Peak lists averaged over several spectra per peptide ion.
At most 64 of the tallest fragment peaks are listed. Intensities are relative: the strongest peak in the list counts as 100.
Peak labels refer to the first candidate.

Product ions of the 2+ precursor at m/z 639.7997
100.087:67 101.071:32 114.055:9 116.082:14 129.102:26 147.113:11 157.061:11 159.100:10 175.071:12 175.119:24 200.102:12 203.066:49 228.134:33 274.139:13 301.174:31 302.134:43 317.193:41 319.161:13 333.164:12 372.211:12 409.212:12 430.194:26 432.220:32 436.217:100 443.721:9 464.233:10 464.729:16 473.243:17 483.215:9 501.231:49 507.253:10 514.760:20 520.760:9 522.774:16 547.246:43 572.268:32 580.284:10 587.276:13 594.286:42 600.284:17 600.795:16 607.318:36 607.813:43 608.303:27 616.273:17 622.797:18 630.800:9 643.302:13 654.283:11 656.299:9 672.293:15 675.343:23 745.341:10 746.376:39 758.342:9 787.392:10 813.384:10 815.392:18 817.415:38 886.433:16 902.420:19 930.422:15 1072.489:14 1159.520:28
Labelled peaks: y_1 175.12, y_3 317.19, y_4 432.22, y_5 547.25, b_2 203.07, b_3 302.13, b_4 430.19, b_5 501.23, b_6 572.27, y_11-H2O²⁺ 587.28, b_5-H2O 483.22, a_2 175.07, a_3 274.14, parent-H2O²⁺ 630.80, imm(Q) 101.07
Candidate peptides:
- SDVQAAK(+31.99)DDAAR: almost certain, 99%
Modified residues: dioxidation on K7
Molecular formula: C49H83N17O23
Calculated mass: 1277.5848 Da
Matched intensity: 30%
Backbone bonds with an ion: 9 of 11
Species: Escherichia coli

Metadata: The sample comes from Escherichia coli. Precursors were fragmented using HCD.